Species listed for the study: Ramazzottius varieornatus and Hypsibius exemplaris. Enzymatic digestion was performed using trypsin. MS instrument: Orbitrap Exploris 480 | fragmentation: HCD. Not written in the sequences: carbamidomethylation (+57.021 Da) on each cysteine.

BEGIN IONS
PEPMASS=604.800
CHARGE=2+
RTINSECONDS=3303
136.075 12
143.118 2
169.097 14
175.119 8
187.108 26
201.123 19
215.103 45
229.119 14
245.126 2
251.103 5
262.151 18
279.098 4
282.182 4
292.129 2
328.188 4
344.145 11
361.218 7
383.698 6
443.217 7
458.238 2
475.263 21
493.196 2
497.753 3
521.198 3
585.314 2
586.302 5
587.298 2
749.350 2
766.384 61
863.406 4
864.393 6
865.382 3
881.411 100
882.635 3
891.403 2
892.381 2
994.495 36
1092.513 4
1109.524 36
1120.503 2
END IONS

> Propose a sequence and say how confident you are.
VDIDYQNVSR, 0.99

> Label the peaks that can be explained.
136.075: imm. Y
175.119: y1
187.108: a2
201.123: internal DI-CO
215.103: b2
229.119: internal DI
245.126: y2-NH3
251.103: internal DY-CO
262.151: y2
279.098: internal DY
292.129: internal YQ
328.188: b3
344.145: internal DID
361.218: y3
383.698: y6++
443.217: b4
458.238: y4-NH3
475.263: y4
497.753: y8++
521.198: internal DYQN
585.314: y5-H2O
766.384: y6
863.406: y7-H2O
864.393: y7-NH3
881.411: y7
994.495: y8
1109.524: y9